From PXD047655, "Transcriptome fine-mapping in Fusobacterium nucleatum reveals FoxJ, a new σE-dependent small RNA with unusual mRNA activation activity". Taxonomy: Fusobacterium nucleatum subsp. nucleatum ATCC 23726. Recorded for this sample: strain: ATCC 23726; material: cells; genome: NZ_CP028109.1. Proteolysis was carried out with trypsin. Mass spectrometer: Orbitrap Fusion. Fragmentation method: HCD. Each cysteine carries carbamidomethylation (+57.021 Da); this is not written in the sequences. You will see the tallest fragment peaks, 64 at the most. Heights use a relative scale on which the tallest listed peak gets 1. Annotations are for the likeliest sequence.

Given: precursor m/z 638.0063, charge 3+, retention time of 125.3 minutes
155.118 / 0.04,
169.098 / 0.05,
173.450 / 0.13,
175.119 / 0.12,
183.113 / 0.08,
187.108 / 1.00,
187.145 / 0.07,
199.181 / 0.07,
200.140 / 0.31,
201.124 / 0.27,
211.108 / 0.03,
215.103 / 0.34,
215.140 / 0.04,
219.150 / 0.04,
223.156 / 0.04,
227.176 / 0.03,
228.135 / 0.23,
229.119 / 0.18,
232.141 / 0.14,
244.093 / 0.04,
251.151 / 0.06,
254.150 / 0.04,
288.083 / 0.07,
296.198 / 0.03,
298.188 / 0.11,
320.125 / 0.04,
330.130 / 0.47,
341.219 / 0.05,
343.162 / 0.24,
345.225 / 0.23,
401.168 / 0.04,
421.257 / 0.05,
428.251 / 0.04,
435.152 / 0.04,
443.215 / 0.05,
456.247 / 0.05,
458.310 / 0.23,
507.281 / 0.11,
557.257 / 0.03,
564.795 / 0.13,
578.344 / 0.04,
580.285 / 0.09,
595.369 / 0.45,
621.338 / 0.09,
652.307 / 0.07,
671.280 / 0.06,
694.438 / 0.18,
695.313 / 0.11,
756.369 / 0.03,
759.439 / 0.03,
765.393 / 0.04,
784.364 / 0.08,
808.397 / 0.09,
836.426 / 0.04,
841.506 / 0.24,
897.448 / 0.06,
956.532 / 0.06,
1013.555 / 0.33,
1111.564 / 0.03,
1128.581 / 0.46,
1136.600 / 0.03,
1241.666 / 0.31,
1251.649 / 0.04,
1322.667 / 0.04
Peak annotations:
ion	m/z
y1	175.119
y2	232.141
y3	345.225
y4	458.310
y5	595.369
y5(2+)	298.188
y6	694.438
y7	841.506
y7(2+)	421.257
y8	956.532
y9	1013.555
y9(2+)	507.281
y10	1128.581
y10(2+)	564.795
y11	1241.666
y11(2+)	621.338
b2	215.103
b3	330.130
b4	443.215
b5	557.257
y5-NH3	578.344
y10-NH3	1111.564
a2	187.108
internal-IL-CO	199.181
internal-LN-CO	200.140
internal-DL-CO	201.124
internal-HI-CO	223.156
internal-IL	227.176
internal-LN	228.135
internal-DL	229.119
internal-HI	251.151
internal-DGD	288.083
internal-GDF	320.125
internal-LNI	341.219
internal-DLN	343.162
internal-LDGD	401.168
internal-DGDF	435.152
internal-DLNI	456.247
Top hit: DVDLNILDGDFVHIIGR picked at isotope +1
Est. probability: 90%
Mods: none; Intensity explained: 83%; Neutral mass: 1910.997 Da (M+1 peak)